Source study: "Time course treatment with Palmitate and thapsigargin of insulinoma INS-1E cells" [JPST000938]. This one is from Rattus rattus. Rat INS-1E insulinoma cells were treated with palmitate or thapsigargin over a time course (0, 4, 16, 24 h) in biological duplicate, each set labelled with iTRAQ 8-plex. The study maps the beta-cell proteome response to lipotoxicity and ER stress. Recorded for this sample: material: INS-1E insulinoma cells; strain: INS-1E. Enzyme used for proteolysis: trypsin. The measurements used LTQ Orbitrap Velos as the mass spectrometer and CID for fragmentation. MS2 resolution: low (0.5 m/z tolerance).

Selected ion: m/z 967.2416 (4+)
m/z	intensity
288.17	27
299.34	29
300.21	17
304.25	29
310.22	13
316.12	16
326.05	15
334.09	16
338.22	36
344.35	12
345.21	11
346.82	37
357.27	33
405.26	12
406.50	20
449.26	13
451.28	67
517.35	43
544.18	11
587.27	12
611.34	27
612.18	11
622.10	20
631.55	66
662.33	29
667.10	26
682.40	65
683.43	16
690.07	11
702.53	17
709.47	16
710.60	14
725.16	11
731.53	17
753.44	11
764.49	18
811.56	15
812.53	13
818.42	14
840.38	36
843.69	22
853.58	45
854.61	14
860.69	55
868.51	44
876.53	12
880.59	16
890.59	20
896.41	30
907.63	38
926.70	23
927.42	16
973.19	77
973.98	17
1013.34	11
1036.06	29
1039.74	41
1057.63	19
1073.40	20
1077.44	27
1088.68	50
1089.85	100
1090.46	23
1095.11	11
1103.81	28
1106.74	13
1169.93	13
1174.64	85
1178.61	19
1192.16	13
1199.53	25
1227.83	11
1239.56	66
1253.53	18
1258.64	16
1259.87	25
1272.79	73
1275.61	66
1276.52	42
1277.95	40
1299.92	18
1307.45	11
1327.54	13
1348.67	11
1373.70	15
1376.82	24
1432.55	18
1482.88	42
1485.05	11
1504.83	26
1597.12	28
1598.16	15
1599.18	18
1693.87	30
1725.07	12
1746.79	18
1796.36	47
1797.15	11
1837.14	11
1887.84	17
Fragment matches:
451.28 y1
611.34 y2
682.40 y3
811.56 y4
406.50 y4 2+
1073.40 y6
1174.64 y7
1275.61 y8
1036.06 y15 2+
1192.16 y18 2+
1227.83 y19 2+
517.35 b2
731.53 b4
860.69 b5
1088.68 b7
1597.12 b12
1725.07 b13
1258.64 y8-NH3
612.18 y2 13C
683.43 y3 13C
1276.52 y8 13C
1598.16 b12 13C
Best match: [iTRAQ8plex]-VIITEIDPINALQAAM[Oxidation]EGYEVTTM[Oxidation]DEAC[Carbamidomethyl]K[iTRAQ8plex] [firm, 99%]
Modified residues: an iTRAQ 8-plex tag on the N-terminus, oxidation on M16, oxidation on M24, carbamidomethylation on C28 and an iTRAQ 8-plex tag on K29 | Molecular formula: C152[13C]14H273N39[15N]2O57S3 | Precursor error: +2.0 ppm | Share of listed intensity explained: 27% | Bond coverage: 16 of 28 | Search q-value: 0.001 | Protein: Adenosylhomocysteinase (Ahcy, P10760) | Residues: 239-267 | Order not shown by the fragments: V1-I2, I3-T4, I6-D7, P8-N10, A15-V21, M24-D25